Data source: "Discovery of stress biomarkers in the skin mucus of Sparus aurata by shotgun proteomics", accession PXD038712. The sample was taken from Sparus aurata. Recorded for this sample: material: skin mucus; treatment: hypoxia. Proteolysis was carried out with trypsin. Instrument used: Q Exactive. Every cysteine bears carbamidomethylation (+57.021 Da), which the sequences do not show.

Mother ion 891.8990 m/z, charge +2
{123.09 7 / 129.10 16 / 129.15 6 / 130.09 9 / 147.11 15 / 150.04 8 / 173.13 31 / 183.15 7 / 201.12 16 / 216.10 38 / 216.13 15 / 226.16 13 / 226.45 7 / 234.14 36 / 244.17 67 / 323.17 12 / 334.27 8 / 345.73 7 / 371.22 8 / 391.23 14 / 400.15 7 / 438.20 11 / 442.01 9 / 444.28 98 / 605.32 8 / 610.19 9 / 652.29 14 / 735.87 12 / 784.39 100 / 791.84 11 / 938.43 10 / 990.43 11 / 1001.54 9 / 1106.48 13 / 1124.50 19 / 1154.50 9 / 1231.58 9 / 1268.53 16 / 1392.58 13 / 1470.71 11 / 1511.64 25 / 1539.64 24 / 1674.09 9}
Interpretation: SLSQVDYSCQTTFPK with a sodium ion in place of a proton (+21.982 Da) (unlocalised)
Assignment confidence: about even
Could also be: none in contention
Observed mass: 1781.783 Da
Ions assigned:
244.17: y2
173.13: a2
1511.64: a13
1539.64: b13
1268.53: y10
129.10: y1-18
201.12: b2
147.11: y1
391.23: y3
652.29: b6
1392.58: b12
226.16: y2-18
791.84: y13^2+
130.09: y1-17